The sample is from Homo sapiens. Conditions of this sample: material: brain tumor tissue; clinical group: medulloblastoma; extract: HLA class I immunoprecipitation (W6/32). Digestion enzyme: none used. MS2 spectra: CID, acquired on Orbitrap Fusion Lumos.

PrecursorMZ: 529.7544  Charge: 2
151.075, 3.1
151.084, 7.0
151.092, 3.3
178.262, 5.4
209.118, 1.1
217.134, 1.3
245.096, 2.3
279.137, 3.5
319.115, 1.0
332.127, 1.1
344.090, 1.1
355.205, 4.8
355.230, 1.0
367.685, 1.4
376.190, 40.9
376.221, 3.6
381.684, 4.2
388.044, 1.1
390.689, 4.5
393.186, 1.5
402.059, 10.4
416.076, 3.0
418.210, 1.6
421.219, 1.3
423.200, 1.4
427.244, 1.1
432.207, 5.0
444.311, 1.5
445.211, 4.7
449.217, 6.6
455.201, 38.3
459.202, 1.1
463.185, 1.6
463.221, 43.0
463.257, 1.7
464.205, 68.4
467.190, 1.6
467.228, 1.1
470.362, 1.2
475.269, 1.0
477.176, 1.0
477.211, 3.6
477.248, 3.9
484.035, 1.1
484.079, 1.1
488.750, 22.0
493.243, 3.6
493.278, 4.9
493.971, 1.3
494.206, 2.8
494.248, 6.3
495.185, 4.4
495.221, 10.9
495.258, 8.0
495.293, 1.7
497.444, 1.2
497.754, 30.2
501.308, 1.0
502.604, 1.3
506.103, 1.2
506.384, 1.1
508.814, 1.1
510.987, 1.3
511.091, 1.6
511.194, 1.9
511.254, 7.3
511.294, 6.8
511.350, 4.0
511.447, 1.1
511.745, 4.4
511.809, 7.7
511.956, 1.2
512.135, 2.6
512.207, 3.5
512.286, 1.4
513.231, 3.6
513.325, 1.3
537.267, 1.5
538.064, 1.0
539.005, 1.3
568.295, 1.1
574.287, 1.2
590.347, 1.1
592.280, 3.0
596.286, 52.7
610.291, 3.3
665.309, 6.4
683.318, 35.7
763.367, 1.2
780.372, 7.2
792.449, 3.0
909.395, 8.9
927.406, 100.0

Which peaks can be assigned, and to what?
  279.137 y2
  376.190 y3
  463.221 y4
  610.291 y5
  449.217 b4
  596.286 b5
  683.318 b6
  780.372 b7
  927.406 b8
  445.211 y4-H2O
  592.280 y5-H2O
  665.309 b6-H2O
  909.395 b8-H2O
  217.134 a2
  421.219 a4
  568.295 a5
  497.754 prec-CH4SO++
  245.096 internal PM[Oxidation]
  332.127 internal SPM[Oxidation]

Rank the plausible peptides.
FPGFFSPM[Oxidation]L
How sure: good, 95%
Alternatives: nothing close

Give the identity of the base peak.
m/z: 927.406 | Ion: b8 | Description: the first 8 residues (FPGFFSPM), charge 1+

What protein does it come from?
Fibrinogen alpha chain (FGA, P02671), residues 529 to 537.

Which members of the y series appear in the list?
y2, y3, y4 and y5.

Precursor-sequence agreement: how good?
Using the theoretical m/z of 529.7544, one obtains an error of 0.0 ppm.